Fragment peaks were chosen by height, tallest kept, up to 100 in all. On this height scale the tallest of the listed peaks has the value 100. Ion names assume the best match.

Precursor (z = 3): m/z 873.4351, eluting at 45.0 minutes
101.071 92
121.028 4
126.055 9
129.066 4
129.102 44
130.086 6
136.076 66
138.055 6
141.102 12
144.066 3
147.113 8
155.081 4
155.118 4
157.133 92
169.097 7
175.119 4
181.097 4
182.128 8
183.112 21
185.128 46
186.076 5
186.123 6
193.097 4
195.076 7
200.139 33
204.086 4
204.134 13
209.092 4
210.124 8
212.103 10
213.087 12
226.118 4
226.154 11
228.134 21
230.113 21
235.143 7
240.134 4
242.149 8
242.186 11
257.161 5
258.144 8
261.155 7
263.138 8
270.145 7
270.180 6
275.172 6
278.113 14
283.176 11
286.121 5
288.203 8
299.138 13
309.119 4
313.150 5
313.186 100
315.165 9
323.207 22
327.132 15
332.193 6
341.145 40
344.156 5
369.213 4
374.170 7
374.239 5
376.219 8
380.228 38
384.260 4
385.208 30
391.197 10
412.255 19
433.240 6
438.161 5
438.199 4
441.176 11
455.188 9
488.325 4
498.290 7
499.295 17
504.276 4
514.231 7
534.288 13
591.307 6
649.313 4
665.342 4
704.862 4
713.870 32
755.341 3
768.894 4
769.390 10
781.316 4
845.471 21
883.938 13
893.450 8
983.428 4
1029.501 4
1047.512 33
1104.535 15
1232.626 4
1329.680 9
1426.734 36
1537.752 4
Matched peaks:
ion	m/z
y(1) +K	147.11
y(2) +Q	275.17
y(3) +T	376.22
y(5) +SA	534.29
y(6) +D	649.31
y(10)	1047.51
y(11) +K[Carbamidomethyl]	1232.63
y(12) +P	1329.68
y(12)^2	665.34
y(13) +P	1426.73
y(13)^2	713.87
y(16)^2 +PDQ	883.94
b(2) +AI	185.13
b(3) +Q	313.19
b(4) +V	412.26
y(1)-18	129.10
y(1)-17	130.09
y(2)-18	257.16
y(2)-17	258.14
y(10)-18	1029.50
y(13)-18^2	704.86
y(14)-18^2	768.89
y(14)-17^2	769.39
a(2)	157.13
a(4)	384.26
internal PGM	286.12
internal NPD	327.13
internal PDQ	341.15
internal PPK[Carbamidomethyl]	380.23
internal QVY	391.20
internal PDQP	438.20
internal YYN	441.18
internal NPDQ	455.19
internal PGMID	514.23
immonium Q	101.07
immonium Y	136.08
Sequence: AIQVYYNPDQPPK[Carbamidomethyl]PGMIDSATQK (more likely than not)
Measured neutral mass: 2617.283 Da

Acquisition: This one is from Mus musculus. The sample: strain: CD1; material: plasma; extract: heparin-bound fraction; health: normal pancreas. Cleaved with trypsin. The instrument used was Q Exactive.